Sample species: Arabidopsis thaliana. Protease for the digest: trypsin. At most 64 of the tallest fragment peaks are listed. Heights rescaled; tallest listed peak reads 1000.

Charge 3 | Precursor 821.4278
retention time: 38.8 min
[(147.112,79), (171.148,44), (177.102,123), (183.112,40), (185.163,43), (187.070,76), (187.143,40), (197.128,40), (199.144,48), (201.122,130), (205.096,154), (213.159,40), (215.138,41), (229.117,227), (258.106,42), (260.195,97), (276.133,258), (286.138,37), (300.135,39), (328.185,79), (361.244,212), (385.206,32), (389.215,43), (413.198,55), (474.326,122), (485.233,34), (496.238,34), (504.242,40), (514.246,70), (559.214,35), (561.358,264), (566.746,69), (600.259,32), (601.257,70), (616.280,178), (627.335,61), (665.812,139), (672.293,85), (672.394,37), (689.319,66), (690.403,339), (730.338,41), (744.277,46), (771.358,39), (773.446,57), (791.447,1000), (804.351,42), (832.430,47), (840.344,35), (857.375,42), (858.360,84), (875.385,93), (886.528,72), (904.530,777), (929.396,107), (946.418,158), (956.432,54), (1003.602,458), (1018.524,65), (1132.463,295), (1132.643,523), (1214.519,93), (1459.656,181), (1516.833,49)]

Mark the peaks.
791.447	y7
904.530	y8
1132.643	y10
1003.602	y9
690.403	y6
561.358	y5
276.133	b3
229.117	internal LD
361.244	y3
1459.656	b15
946.418	b10
205.096	b2
201.122	internal SL
177.102	a2
474.326	y4
929.396	b10-NH3
260.195	y2
875.385	b9
1214.519	b13-NH3
672.293	b7-NH3
858.360	b9-NH3
328.185	internal EVV
147.112	y1
187.070	internal AD
886.528	y8-H2O
601.257	b6-NH3
689.319	b7
773.446	y7-H2O
1516.833	y14
199.144	internal VV
171.148	internal VV-CO
389.215	b4
185.163	internal VL-CO
804.351	b8
258.106	internal ADA
857.375	b9-H2O
215.138	internal LT
504.242	b5
183.112	internal SL-H2O
187.143	internal LT-CO
197.128	internal LT-H2O
213.159	internal VL
286.138	internal GEV
672.394	y6-H2O
385.206	internal GEVV

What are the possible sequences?
GFALDNADAAGEVVEVLTESLTLK (confident)

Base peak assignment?
The ion y7 gives the peak at m/z 791.447; it corresponds to the last 7 residues (TESLTLK), charge 1+.

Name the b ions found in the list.
b2, b3, b4, b5, b7, b8, b9, b10 and b15.

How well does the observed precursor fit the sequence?
The error is +1.1 ppm relative to the theoretical m/z of 821.4269.